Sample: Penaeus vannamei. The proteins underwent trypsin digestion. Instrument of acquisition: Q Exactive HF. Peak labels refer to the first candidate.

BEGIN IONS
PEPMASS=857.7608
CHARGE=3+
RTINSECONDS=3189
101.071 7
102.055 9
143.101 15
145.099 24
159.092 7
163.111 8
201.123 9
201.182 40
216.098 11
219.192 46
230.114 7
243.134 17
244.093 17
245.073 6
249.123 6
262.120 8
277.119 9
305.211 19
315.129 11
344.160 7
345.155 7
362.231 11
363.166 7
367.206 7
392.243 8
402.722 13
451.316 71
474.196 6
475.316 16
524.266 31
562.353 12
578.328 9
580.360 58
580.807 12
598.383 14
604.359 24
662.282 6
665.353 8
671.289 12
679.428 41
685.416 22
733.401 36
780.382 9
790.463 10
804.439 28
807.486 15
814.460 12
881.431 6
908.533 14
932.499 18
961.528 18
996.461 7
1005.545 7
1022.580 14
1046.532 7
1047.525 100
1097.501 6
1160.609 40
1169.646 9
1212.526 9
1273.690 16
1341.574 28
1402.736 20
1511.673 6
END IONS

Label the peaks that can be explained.
451.316 (y1), 1341.574 (b9), 685.416 (y3), 305.211 (tag ion), 961.528 (y5), 598.383 (y2), 814.460 (y4), 1212.526 (b8), 102.055 (imm. E), 780.382 (b4), 578.328 (b2), 665.353 (b3), 392.243 (b1), 996.461 (b6), 159.092 (imm. W), 881.431 (b5), 1511.673 (b11), 1097.501 (b7)

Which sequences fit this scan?
[+304.2054]-SWSN[+0.9840]TDTDEVAVFESFK[+304.2054], confident

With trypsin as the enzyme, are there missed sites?
No site was missed.

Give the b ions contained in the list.
b1, b2, b3, b4, b5, b6, b7, b8, b9 and b11.